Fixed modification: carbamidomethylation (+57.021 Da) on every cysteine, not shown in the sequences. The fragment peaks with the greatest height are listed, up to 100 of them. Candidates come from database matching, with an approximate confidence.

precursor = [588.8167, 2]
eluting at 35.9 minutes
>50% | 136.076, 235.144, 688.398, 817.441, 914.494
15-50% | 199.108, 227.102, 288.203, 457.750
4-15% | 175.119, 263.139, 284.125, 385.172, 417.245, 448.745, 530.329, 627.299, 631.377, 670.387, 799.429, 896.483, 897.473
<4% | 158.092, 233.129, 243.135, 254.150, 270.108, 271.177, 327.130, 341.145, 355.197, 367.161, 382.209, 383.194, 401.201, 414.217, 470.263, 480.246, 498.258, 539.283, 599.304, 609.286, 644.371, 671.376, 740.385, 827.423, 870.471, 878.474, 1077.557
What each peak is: 136.076 (Y immonium); 158.092 (y1-NH3); 175.119 (y1); 199.108 (int(PE-CO)); 227.102 (int(PE)); 235.144 (a2); 243.135 (int(LE)); 263.139 (b2); 271.177 (y2-NH3); 284.125 (int(PEG)); 288.203 (y2); 385.172 (int(PEGT)); 401.201 (int(EGTL)); 417.245 (y3); 448.745 (y8-H2O++); 457.750 (y8++); 498.258 (int(PEGTL)); 530.329 (y4); 539.283 (y9++); 627.299 (int(PEGTLE)); 631.377 (y5); 670.387 (y6-H2O); 671.376 (y6-NH3); 688.398 (y6); 799.429 (y7-H2O); 817.441 (y7); 896.483 (y8-H2O); 897.473 (y8-NH3); 914.494 (y8); 1077.557 (y9)
Rank 1: VYPEGTLELR
Match probability: 99%
Modified residues: none
Elemental formula: C53H85N13O17
Error: +0.2 ppm
Matched intensity: 95%

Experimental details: Experimental condition: run type: standard. Ions fragmented via HCD. No biological sample was used; the peptides were synthesised.